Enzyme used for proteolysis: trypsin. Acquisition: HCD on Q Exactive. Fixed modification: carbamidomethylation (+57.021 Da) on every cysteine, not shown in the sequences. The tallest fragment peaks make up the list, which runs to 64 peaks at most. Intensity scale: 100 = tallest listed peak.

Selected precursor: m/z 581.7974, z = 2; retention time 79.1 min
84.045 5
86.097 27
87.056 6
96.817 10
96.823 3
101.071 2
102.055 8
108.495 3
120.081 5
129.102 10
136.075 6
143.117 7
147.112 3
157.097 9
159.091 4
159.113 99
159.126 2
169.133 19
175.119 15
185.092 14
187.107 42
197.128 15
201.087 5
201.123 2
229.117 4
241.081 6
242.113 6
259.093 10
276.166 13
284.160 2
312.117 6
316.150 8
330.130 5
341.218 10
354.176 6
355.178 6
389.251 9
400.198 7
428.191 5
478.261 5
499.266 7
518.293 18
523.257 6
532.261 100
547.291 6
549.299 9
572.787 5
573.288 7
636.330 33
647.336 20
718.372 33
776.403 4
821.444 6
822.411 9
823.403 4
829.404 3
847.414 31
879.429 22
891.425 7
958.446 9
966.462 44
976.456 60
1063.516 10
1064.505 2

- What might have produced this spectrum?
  {"VPSGWSATTTR": "very strong, 99%"}

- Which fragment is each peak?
  175.119 → y1
276.166 → y2
478.261 → y4
549.299 → y5
636.330 → y6
822.411 → y7
879.429 → y8
966.462 → y9
1063.516 → y10
532.261 → y10^2+
197.128 → b2
284.160 → b3
523.257 → y10-H2O^2+
169.133 → a2
572.787 → precursor-H2O^2+
573.288 → precursor-NH3^2+
242.113 → internal PSG
428.191 → internal PSGW
159.091 → W immonium

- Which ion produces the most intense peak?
  The signal at m/z 532.261 corresponds to y10^2+, namely the last 10 residues (PSGWSATTTR), charge 2+.

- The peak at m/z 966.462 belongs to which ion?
  The peak at m/z 966.462 comes from y9, that is, the last 9 residues (SGWSATTTR), charge 1+.

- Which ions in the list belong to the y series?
  y1, y2, y4, y5, y6, y7, y8, y9 and y10.